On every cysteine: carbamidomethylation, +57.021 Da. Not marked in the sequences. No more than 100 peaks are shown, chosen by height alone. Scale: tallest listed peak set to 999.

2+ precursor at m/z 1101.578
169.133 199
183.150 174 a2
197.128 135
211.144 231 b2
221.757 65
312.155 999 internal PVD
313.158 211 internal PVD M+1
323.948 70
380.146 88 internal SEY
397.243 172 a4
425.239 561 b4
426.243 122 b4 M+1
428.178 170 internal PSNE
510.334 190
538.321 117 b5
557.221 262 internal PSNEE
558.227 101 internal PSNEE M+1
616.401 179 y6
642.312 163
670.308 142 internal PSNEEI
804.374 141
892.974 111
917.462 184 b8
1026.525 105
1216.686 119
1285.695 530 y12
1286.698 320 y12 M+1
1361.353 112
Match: IPVDLSEYPSNEEIAATLLK, probable
Modified residues: none
Formula: C99H160N22O34
Calculated mass: 2201.1467 Da
Intensity explained: 76%
Backbone bonds with an ion: 5 of 19
Protein match: ATP citrate synthase (MMYC01_202378, A0A175W915)
Position in protein: 158-177
Organism: Madurella mycetomatis
Specificity: one end was not made by the enzyme
Order taken from the database: I1-P2, V3-D4, S6-Y8, P9-I14, A15-K20

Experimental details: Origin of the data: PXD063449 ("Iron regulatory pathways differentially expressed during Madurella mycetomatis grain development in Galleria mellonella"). The sample material stems from Madurella mycetomatis. Sample details: strain: MM55; material: mycelia; treatment: iron limitation; time: 7 days; medium: iron-deplete yeast nitrogen base with glucose and glutamine, pH 6.5; extract: SDS lysate, FASP tryptic digest. Protease for the digest: trypsin. MS/MS on Q Exactive, fragmentation by HCD.